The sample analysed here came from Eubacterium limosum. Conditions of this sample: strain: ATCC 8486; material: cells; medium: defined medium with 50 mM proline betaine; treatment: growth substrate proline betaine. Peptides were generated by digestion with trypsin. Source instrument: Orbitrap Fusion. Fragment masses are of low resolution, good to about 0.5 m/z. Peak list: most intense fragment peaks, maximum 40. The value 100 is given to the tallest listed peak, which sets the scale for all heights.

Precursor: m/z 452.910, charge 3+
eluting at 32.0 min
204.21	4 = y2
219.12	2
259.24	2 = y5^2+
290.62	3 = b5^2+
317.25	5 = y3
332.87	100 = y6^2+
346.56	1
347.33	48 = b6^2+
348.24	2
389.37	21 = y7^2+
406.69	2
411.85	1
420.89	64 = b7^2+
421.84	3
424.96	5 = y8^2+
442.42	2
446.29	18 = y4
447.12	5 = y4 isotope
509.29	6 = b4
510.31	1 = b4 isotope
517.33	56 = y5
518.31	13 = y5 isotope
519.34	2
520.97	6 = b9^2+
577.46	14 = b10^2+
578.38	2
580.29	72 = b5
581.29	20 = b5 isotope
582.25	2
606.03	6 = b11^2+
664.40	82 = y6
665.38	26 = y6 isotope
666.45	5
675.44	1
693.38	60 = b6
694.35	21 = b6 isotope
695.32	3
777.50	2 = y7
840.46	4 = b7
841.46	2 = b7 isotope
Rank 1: HELEALFAELGK, probability 99%
PTMs: none; Molecular formula: C62H97N15O19; Monoisotopic mass: 1355.7085 Da; Bonds covered: 8 of 11; Measured neutral mass: 1355.708 Da